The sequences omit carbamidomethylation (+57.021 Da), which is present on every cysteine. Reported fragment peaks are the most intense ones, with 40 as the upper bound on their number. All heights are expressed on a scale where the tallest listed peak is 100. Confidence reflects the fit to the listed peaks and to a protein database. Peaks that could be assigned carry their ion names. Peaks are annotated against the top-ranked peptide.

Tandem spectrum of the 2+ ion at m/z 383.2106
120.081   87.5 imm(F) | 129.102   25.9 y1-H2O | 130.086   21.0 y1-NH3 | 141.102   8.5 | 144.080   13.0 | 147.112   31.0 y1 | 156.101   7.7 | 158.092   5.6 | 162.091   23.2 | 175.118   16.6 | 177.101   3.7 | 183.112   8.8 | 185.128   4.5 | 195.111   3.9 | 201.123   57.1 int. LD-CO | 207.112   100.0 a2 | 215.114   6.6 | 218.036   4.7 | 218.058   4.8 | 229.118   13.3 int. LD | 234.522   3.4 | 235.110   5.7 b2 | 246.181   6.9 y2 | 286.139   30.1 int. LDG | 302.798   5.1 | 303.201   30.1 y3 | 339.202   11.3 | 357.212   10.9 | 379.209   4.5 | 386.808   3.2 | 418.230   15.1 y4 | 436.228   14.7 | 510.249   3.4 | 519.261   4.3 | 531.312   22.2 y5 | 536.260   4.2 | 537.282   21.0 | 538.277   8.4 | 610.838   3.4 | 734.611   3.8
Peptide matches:
- SFLDGVK	99%
Calculated mass: 764.4069 Da | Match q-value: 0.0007 | Protein's organism: Proteus mirabilis

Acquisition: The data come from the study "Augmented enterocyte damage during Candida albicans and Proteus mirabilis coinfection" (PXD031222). Species in the dataset: Candida albicans and Proteus mirabilis HI4320. Recorded for this sample: strain: HI4320; medium: KBM cell culture medium; treatment: none (unconditioned medium); time: 5 h. Peptides were produced with trypsin as the protease. Measured on Q Exactive HF.